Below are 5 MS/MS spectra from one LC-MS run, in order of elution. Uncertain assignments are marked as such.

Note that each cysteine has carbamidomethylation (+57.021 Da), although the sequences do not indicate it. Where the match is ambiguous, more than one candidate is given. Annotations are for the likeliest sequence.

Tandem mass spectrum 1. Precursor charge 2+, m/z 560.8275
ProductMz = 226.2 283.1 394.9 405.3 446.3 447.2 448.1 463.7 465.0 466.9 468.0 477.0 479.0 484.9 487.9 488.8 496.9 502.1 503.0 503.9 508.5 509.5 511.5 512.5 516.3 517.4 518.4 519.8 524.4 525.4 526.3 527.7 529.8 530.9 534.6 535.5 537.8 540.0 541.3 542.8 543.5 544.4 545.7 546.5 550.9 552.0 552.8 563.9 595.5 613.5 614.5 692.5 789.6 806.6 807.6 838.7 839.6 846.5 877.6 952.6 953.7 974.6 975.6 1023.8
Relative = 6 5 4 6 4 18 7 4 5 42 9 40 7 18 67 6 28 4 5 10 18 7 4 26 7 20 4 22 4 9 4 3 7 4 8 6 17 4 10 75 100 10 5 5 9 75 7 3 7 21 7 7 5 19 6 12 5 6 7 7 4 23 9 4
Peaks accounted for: [(226.2, "b3"), (283.1, "b4"), (477.0, "y10^2+"), (487.9, "b11^2+"), (508.5, "b6"), (509.5, "b6 isotope"), (512.5, "y11^2+"), (516.3, "y5"), (552.0, "p-H2O^2+"), (595.5, "y6-H2O"), (613.5, "y6"), (614.5, "y6 isotope"), (789.6, "b9"), (838.7, "y8"), (839.6, "y8 isotope"), (846.5, "b10"), (877.6, "y9-H2O"), (952.6, "y10"), (953.7, "y10 isotope"), (974.6, "b11"), (975.6, "b11 isotope"), (1023.8, "y11")]
Match: PAGGPKPPSGKK
How sure: 0.99
Monoisotopic mass: 1119.6400 Da | Precursor mass error: +0.4 ppm | Explained intensity: 40%

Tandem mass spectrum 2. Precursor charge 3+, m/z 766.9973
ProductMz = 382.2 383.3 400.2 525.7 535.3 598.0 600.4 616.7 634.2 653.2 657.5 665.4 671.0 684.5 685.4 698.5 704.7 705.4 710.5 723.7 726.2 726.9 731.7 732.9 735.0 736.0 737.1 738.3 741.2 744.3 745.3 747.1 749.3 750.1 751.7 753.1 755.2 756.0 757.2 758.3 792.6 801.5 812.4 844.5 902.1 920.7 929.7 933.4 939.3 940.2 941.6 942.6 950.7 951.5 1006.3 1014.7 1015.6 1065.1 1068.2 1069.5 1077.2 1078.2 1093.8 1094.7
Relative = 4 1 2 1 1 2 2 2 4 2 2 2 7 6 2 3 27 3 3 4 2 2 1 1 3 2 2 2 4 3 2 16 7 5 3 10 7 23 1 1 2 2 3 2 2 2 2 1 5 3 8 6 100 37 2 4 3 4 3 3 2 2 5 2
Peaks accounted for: [(382.2, "b4-H2O"), (383.3, "b4-H2O isotope"), (400.2, "b4"), (698.5, "y5"), (801.5, "b15^2+"), (812.4, "y6"), (941.6, "y7"), (942.6, "y7 isotope"), (950.7, "y16^2+"), (1014.7, "y17^2+"), (1065.1, "y18^2+"), (1069.5, "y8"), (1077.2, "b19^2+"), (1093.8, "y19^2+")]
Match: LGTQPDSASSTYQENYEQMK + a sodium ion in place of a proton (+21.982 Da) (site open)
How sure: 0.90
Protein's organism: Mus musculus

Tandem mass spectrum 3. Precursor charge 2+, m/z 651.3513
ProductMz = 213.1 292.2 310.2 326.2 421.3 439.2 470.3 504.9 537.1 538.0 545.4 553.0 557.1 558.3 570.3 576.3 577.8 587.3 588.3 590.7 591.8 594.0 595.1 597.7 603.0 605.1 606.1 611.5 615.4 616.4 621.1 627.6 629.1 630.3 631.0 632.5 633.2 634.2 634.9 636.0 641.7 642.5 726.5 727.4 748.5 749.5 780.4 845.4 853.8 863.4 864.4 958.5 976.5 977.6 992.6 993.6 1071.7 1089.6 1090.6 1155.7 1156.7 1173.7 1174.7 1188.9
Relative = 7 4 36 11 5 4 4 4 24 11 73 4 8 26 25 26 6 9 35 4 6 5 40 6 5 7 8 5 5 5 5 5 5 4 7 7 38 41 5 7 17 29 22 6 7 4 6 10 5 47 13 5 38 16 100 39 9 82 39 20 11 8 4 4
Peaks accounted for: [(213.1, "b2"), (292.2, "y2-H2O"), (310.2, "y2"), (326.2, "b3"), (421.3, "b4-H2O"), (439.2, "y3"), (545.4, "y9^2+"), (558.3, "b5-H2O"), (576.3, "b5"), (595.1, "y10^2+"), (642.5, "p-H2O^2+"), (726.5, "y6"), (727.4, "y6 isotope"), (845.4, "y7-H2O"), (863.4, "y7"), (864.4, "y7 isotope"), (958.5, "y8-H2O"), (976.5, "y8"), (977.6, "y8 isotope"), (992.6, "b9"), (993.6, "b9 isotope"), (1089.6, "y9"), (1090.6, "y9 isotope"), (1155.7, "b10"), (1156.7, "b10 isotope")]
Match: IVLLDSSLEYK and a sodium ion in place of a proton (+21.982 Da), position not fixed by the fragments
How sure: 0.90
Protein's organism: Mus musculus

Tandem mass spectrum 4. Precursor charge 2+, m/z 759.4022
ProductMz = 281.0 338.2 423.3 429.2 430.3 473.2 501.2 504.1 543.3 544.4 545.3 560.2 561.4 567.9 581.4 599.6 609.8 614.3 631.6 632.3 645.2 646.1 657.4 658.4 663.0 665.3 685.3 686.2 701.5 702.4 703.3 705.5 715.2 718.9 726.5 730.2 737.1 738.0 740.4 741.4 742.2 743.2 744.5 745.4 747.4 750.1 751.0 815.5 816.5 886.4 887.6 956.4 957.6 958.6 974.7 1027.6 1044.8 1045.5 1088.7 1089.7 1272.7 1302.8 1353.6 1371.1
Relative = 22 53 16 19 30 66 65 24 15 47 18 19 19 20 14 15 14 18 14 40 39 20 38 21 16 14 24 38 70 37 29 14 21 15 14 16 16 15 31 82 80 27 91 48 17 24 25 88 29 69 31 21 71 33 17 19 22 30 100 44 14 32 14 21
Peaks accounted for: [(430.3, "b4"), (473.2, "y4"), (543.3, "b5-H2O"), (544.4, "y5"), (545.3, "y5 isotope"), (614.3, "b6-H2O"), (632.3, "b6"), (657.4, "y6"), (658.4, "y6 isotope"), (685.3, "b7-H2O"), (726.5, "y7-H2O"), (744.5, "y7"), (745.4, "y7 isotope"), (815.5, "y8"), (816.5, "y8 isotope"), (886.4, "y9"), (887.6, "y9 isotope"), (956.4, "b10-H2O"), (957.6, "y10"), (958.6, "y10 isotope"), (1027.6, "b11-H2O"), (1045.5, "b11"), (1088.7, "y11"), (1089.7, "y11 isotope"), (1272.7, "b13"), (1302.8, "y13")]
Match: SQN[+0.9840]VMAAASIANIVK
How sure: 0.65
Alternatives: SQ[+0.9840]NVMAAASIANIVK (confidence 0.25)
These differ only in where the modification sits.
Protein's organism: Mus musculus

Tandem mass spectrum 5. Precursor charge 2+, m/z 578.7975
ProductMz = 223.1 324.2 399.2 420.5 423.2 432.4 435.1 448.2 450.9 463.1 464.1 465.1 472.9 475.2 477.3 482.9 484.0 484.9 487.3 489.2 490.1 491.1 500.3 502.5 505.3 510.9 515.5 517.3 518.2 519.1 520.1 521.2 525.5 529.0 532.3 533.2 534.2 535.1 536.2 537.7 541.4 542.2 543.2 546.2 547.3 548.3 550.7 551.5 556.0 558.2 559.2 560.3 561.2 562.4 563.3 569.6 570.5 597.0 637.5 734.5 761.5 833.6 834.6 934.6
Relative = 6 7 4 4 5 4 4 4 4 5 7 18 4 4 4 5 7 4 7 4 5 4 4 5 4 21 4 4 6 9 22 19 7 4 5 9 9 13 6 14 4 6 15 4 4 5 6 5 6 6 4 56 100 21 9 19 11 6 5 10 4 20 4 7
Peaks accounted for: [(223.1, "y2"), (324.2, "y3"), (637.5, "y6"), (734.5, "b7"), (833.6, "b8"), (834.6, "b8 isotope"), (934.6, "b9")]
Match: ALYGDTLVTGF
How sure: 0.98
Monoisotopic mass: 1155.5812 Da | Precursor mass error: -0.6 ppm | Explained intensity: 9% | Protein's organism: Mus musculus

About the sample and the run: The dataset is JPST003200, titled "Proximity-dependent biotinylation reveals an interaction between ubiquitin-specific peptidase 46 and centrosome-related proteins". The sample comes from Mus musculus. Sample conditions: strain: Neuro2a; material: cells; treatment: biotin; extract: streptavidin pull-down, SDS-PAGE gel slice, in-gel trypsin digest; method: nanoLC C18, LTQ-Orbitrap Velos Pro, data-dependent CID. Digest: trypsin. The fragment scans are low resolution (about ±0.5 m/z).